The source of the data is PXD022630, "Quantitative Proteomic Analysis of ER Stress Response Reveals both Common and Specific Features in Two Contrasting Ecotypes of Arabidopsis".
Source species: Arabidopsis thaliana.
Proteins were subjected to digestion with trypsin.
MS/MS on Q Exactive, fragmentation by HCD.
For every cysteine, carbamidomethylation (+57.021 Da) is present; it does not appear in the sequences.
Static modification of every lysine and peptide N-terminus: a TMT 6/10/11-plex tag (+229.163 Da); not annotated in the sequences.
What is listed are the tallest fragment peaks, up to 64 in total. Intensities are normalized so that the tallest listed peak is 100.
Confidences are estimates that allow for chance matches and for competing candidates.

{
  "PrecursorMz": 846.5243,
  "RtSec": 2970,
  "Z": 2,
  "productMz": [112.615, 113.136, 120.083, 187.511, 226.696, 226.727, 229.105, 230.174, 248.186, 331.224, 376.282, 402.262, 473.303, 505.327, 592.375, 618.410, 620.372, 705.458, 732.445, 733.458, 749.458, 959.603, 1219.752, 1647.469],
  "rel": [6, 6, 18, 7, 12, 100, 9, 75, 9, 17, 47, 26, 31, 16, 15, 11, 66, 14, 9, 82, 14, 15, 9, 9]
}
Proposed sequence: TAAFLIPMLEK (very strong, 99%)
Formula: C74[13C]8H136N14[15N]2O19S
Calculated monoisotopic mass: 1691.0097 Da
Peaks accounted for: imm(F) = 120.083 | internal-PM = 229.105 | intact tag = 230.174 | b1 = 331.224 | y1 = 376.282 | b2 = 402.262 | b3 = 473.303 | y2 = 505.327 | a4 = 592.375 | y3 = 618.410 | b4 = 620.372 | a5 = 705.458 | b5 = 733.458 | y4 = 749.458 | y6 = 959.603 | y8 = 1219.752